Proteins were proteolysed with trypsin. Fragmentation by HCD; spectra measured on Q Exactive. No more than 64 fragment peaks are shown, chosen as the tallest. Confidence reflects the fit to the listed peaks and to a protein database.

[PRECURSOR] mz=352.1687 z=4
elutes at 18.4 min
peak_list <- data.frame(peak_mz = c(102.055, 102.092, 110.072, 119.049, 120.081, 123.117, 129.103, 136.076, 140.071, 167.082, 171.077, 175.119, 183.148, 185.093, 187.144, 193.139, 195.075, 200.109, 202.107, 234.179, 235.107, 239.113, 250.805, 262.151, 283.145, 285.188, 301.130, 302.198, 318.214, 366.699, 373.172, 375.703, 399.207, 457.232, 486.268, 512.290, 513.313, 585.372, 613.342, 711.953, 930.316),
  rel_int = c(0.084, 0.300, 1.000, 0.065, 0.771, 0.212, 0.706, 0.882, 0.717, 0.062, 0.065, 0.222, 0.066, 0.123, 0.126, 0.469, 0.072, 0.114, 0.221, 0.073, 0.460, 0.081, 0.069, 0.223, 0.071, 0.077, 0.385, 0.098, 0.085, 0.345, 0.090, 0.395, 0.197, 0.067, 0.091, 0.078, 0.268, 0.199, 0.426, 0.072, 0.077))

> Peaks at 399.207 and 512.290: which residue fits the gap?
The spacing of 113.083 matches leucine or isoleucine (L/I), whose residue mass is 113.084.

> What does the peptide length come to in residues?
The peptide is 11 residues long.

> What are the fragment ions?
y1 = 175.12 | y2 = 262.15 | y3 = 399.21 | y3²⁺ = 200.11 | y4 = 512.29 | y5 = 613.34 | y6²⁺ = 375.70 | y6³⁺ = 250.81 | y7²⁺ = 457.23 | y6-H2O²⁺ = 366.70 | a1 = 102.06 | int. HT = 239.11 | int. YH = 301.13 | imm(H) = 110.07 | imm(F) = 120.08 | imm(Y) = 136.08

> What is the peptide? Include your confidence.
ETDFYHTLHSR
Conf.: near certain, 99%
Also possible: -